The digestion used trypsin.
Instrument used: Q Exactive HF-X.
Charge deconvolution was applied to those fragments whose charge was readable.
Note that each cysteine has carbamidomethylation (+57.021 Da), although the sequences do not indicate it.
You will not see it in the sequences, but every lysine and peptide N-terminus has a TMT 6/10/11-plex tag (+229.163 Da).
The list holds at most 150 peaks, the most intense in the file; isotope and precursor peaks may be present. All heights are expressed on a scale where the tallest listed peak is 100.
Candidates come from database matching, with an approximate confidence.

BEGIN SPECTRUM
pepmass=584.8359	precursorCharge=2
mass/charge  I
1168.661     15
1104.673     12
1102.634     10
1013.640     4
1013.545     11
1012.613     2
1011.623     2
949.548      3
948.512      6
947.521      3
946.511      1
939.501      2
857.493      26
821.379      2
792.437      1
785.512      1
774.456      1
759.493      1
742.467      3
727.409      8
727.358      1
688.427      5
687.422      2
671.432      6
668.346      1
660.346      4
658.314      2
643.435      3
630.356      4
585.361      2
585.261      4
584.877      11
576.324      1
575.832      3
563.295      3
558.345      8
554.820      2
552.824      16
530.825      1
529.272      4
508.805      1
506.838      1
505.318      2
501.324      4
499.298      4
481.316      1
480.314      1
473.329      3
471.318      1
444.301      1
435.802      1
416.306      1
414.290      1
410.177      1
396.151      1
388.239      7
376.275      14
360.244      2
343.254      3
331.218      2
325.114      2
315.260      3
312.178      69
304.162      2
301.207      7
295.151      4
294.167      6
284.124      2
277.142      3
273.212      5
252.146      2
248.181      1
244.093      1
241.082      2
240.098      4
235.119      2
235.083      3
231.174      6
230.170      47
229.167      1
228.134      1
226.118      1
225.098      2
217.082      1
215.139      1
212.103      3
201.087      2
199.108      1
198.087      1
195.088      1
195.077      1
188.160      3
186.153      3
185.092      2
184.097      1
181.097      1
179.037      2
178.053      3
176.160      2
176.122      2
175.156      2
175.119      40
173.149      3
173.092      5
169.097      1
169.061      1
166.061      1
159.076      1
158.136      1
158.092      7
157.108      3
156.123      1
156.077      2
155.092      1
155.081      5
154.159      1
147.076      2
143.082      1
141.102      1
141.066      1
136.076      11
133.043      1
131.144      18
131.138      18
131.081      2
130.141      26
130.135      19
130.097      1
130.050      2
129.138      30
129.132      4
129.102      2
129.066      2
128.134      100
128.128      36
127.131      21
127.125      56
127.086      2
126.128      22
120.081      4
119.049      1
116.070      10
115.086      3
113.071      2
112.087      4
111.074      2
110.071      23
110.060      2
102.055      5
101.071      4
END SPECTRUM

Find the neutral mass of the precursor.
1167.657 Da, i.e. (m/z − 1.00728) × 2.

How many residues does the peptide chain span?
The peptide is 9 residues long.

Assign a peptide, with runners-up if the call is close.
ASLGLADHR
Conf.: 99%

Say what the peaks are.
110.07 imm H; 111.07 imm H 13C; 112.09 imm R-NH3; 126.13 reporter; 127.13 reporter; 127.13 reporter; 128.13 reporter; 128.13 reporter; 129.13 reporter; 129.14 reporter; 130.14 reporter; 130.14 reporter; 131.14 reporter; 131.14 reporter; 157.11 y1-H2O; 158.09 y1-NH3; 175.12 y1; 176.12 y1 13C; 230.17 cleaved tag; 231.17 cleaved tag 13C; 273.21 a1; 294.17 y2-H2O; 295.15 y2-NH3; 301.21 b1; 312.18 y2; 360.24 a2; 388.24 b2; 410.18 y3-NH3; 473.33 a3; 501.32 b3; 558.35 b4; 575.83 prec-H2O++; 576.32 prec-NH3++; 643.44 a5; 668.35 y6; 671.43 b5; 742.47 b6; 857.49 b7; 1168.66 prec

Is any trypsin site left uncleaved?
No, none.